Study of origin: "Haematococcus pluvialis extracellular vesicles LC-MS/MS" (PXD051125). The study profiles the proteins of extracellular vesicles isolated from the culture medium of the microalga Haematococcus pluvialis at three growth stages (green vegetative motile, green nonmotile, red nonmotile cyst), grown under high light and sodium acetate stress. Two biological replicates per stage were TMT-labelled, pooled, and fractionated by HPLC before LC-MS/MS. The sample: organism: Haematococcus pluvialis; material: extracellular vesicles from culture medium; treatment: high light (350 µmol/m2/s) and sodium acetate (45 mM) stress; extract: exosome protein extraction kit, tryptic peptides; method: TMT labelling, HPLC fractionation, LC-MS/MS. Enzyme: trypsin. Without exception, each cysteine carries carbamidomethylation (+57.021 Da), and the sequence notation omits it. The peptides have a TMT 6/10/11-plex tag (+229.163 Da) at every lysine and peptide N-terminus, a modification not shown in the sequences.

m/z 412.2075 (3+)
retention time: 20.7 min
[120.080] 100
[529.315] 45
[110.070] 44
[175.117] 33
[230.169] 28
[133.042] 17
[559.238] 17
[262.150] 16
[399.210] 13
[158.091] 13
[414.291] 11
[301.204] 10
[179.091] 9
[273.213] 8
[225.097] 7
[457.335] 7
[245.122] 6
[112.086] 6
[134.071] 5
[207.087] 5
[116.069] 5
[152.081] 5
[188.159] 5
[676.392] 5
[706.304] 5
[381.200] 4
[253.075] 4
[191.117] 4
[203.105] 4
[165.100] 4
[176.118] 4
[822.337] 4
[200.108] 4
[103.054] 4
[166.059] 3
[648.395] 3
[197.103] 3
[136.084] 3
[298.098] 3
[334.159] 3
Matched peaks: 120.080 = immonium F | 529.315 = b3 | 110.070 = immonium H | 175.117 = y1 | 230.169 = cleaved tag | 133.042 = immonium C(cam) | 559.238 = y4 | 262.150 = y2 | 399.210 = y3 | 158.091 = y1-NH3 | 414.291 = b2 | 301.204 = b1 | 273.213 = a1 | 225.097 = internal HS | 245.122 = y2-NH3 | 112.086 = immonium R-NH3 | 207.087 = internal HS-H2O | 676.392 = b4 | 706.304 = y5 | 381.200 = y3-H2O | 200.108 = y3++ | 197.103 = internal HS-CO
Putative peptide: ALDFCHSR [90%]
PTMs: only the fixed ones | Molecular formula: C50[13C]4H84N15[15N]O15S | Bonds covered: 7 of 7 | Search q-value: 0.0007 | Measured neutral mass: 1233.601 Da | Stretches of unproven order: none